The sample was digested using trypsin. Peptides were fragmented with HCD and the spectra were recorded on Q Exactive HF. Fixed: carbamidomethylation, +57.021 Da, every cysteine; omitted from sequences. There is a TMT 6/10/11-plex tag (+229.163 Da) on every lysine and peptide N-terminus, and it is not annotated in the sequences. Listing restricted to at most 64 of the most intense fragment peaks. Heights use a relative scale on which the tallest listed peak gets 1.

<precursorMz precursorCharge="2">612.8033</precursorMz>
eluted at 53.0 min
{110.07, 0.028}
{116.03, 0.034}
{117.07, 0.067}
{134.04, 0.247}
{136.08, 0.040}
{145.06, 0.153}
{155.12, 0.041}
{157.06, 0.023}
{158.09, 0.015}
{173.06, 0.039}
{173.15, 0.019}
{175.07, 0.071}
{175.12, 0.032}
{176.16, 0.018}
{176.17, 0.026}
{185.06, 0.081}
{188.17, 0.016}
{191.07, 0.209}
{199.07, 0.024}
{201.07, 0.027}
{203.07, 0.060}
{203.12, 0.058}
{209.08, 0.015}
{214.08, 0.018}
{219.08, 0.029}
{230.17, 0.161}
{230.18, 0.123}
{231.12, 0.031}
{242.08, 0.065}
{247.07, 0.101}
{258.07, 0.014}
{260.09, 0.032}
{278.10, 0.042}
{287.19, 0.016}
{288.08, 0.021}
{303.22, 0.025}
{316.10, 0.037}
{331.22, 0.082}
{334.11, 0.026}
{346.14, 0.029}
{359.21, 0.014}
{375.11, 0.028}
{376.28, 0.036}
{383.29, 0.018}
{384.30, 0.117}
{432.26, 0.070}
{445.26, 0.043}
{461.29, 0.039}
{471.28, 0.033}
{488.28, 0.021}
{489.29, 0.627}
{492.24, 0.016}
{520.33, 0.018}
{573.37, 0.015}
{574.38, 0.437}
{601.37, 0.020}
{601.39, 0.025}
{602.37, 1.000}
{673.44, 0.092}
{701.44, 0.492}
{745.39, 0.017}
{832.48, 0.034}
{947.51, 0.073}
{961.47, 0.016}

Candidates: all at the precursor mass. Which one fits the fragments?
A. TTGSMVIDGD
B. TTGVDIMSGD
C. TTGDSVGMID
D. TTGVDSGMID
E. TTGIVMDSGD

Best fit: E

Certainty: 0.99
Annotation: [(134.04, "y1"), (191.07, "y2"), (278.10, "y3"), (331.22, "b1"), (432.26, "b2"), (489.29, "b3"), (602.37, "b4"), (701.44, "b5"), (832.48, "b6"), (947.51, "b7"), (116.03, "y1-H2O"), (173.06, "y2-H2O"), (260.09, "y3-H2O"), (375.11, "y4-H2O"), (471.28, "b3-H2O"), (303.22, "a1"), (461.29, "a3"), (574.38, "a4"), (673.44, "a5"), (117.07, "internal-SG-CO"), (145.06, "internal-SG"), (175.07, "internal-DS-CO"), (185.06, "internal-DS-H2O"), (203.07, "internal-DS"), (203.12, "internal-VM-CO"), (219.08, "internal-MD-CO"), (231.12, "internal-VM"), (247.07, "internal-MD"), (316.10, "internal-MDS-H2O"), (334.11, "internal-MDS"), (346.14, "internal-VMD"), (230.17, "cleaved tag")]